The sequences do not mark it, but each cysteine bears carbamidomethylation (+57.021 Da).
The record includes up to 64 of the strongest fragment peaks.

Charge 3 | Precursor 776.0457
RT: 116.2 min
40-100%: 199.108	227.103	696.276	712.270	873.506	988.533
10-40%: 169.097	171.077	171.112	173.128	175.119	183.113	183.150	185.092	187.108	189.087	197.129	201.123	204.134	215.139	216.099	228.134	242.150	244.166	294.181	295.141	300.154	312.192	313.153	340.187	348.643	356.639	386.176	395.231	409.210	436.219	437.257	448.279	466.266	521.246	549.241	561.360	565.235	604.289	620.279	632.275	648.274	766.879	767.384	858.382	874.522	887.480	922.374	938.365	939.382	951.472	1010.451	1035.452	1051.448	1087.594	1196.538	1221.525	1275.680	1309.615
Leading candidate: RDNYM[Oxidation]P[Oxidation]EISTVDPSQLTSIK
Match confidence: 70%
Measured neutral mass: 2325.115 Da
Fragment ions: 295.141 -> internal-PSQ-H2O | 313.153 -> internal-PSQ | 348.643 -> b5^2 | 386.176 -> b3 | 437.257 -> y8^2 | 448.279 -> y4 | 521.246 -> a4 | 549.241 -> b4 | 561.360 -> y5 | 620.279 -> b10^2 | 632.275 -> b5-CH4SO | 696.276 -> b5 | 873.506 -> y8 | 938.365 -> b7 | 988.533 -> y9 | 1051.448 -> b8 | 1087.594 -> y10 | 1221.525 -> b10-H2O | 1275.680 -> y12

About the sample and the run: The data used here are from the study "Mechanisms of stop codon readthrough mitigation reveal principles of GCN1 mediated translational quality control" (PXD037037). Organisms in this study: Caenorhabditis elegans and Homo sapiens. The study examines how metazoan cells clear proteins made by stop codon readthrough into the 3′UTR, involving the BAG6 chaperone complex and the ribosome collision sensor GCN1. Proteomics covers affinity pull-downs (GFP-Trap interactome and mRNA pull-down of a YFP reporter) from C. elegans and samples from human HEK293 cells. Digestion was done with trypsin. MS/MS on Q Exactive HF, fragmentation by HCD.